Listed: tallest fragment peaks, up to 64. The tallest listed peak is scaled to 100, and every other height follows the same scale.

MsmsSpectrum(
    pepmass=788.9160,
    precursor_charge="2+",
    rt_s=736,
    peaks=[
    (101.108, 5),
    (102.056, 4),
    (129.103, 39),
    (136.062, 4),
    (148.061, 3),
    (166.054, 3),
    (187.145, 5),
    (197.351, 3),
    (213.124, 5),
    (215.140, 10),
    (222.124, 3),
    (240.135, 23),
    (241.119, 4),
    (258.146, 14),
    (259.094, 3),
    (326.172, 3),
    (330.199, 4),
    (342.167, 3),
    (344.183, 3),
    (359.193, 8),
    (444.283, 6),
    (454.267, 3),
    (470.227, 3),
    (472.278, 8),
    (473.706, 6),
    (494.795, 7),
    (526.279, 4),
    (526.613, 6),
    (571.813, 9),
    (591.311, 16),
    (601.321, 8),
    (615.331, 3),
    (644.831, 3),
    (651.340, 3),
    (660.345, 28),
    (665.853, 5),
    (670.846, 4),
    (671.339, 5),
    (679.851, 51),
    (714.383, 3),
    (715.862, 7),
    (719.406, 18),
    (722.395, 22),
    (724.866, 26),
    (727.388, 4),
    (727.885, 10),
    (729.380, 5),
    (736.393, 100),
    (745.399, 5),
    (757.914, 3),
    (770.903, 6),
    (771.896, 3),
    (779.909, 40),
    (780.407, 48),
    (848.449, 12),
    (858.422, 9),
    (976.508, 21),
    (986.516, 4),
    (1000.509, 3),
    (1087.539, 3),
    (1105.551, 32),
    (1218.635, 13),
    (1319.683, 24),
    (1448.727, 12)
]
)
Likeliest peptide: KETIEQEKRSEIS - almost certain
Chemical formula: C65H113N19O26
Theoretical neutral mass: 1575.8104 Da
Matched intensity: 81%
Bond coverage: 12 of 12
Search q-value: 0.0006
From protein: Thymosin beta-10 (Tmsb10, Q6ZWY8)
Annotated peaks: 591.311: y5; 719.406: y6; 848.449: y7; 976.508: y8; 1105.551: y9; 1218.635: y10; 1319.683: y11; 660.345: y11 2+; 1448.727: y12; 724.866: y12 2+; 258.146: b2; 359.193: b3; 472.278: b4; 601.321: b5; 729.380: b6; 858.422: b7; 986.516: b8; 571.813: b9 2+; 615.331: b10 2+; 679.851: b11 2+; 736.393: b12 2+; 1087.539: y9-H2O; 651.340: y11-H2O 2+; 715.862: y12-H2O 2+; 240.135: b2-H2O; 241.119: b2-NH3; 342.167: b3-NH3; 454.267: b4-H2O; 670.846: b11-H2O 2+; 671.339: b11-NH3 2+; 727.388: b12-H2O 2+; 727.885: b12-NH3 2+; 101.108: a1; 444.283: a4; 779.909: precursor-H2O 2+; 780.407: precursor-NH3 2+; 187.145: int TI-CO; 215.140: int TI; 326.172: int ETI-H2O; 344.183: int ETI; 102.056: imm E

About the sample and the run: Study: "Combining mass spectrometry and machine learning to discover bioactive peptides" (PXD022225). Organism of origin: Mus musculus. Experimental condition: material: brain; strain: C57BL/KS; genotype: Lepr db/+; health: lean control; time: age 15 weeks. Digestion protocol: none (no protease). Fragmentation technique: HCD.